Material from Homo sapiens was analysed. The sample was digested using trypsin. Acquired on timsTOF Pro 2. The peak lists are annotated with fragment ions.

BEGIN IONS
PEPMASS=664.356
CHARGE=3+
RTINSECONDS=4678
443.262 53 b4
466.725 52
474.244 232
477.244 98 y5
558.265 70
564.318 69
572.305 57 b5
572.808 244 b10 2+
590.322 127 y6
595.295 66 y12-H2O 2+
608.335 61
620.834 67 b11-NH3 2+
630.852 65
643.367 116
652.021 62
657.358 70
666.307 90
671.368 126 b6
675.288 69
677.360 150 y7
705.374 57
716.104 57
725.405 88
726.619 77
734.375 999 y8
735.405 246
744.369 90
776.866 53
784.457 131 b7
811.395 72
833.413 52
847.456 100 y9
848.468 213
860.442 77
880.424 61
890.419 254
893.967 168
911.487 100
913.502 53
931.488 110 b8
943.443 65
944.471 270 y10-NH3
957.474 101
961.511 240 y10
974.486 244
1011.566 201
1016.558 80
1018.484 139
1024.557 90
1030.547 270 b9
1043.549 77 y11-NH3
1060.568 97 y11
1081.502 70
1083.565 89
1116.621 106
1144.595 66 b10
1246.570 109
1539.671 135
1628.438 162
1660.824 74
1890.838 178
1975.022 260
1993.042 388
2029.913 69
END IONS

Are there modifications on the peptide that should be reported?
Yes, the peptide carries oxidation on M8.

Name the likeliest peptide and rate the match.
LSKNEVLM[Oxidation]VNIGSLSTGGR, 99%